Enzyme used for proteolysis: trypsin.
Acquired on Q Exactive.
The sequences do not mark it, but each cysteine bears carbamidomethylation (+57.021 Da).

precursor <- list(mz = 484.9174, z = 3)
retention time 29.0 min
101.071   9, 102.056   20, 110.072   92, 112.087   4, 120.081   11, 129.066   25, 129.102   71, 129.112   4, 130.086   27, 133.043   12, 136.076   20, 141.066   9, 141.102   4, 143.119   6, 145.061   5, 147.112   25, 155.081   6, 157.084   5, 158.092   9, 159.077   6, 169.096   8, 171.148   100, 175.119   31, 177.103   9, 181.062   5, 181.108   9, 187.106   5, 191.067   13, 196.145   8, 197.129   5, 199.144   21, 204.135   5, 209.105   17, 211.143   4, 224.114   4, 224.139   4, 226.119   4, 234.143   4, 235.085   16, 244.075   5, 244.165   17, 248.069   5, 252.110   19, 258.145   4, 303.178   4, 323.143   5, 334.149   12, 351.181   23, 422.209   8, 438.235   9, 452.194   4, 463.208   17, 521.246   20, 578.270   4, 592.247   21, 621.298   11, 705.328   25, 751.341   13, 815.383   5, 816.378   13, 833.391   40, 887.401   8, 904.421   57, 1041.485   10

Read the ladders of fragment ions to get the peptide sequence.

Neutral mass 1451.730 Da (precursor m/z 484.9174, 3+).

y series | from C-terminus | start H2O + H+ (19.018):
y1 175.119: +156.101 = R
y2 303.178: +128.059 = Q
y3 463.208: +160.030 = C(+57.02)
y4 592.247: +129.039 = E
y5 705.328: +113.081 = L/I
y6 833.391: +128.063 = Q
y7 904.421: +71.030 = A
y8 1041.485: +137.064 = H
Subtracting the last y ion from MH+: 411.25 = an unassigned stretch

Putting the steps together: <411.25>HAQLECQR. This is not a full sequence. L stands for leucine or isoleucine, which have the same mass.

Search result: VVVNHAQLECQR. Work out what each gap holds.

411.25: VVVN, 411.248 by calculation
Peptide mass: 1451.730 Da (calculated).

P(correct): 99%
Fragment assignments: 101.07: Q immonium, 102.06: E immonium, 110.07: H immonium, 112.09: R-NH3 immonium, 129.11: R immonium, 133.04: C(cam) immonium, 158.09: y_1-NH3, 171.15: a_2, 175.12: y_1, 199.14: b_2, 224.11: internal NH-CO, 252.11: internal NH, 303.18: y_2, 323.14: internal NHA, 463.21: y_3, 521.25: y_8^2, 578.27: y_9^2, 592.25: y_4, 705.33: y_5, 815.38: y_6-H2O, 816.38: y_6-NH3, 833.39: y_6, 887.40: y_7-NH3, 904.42: y_7, 1041.49: y_8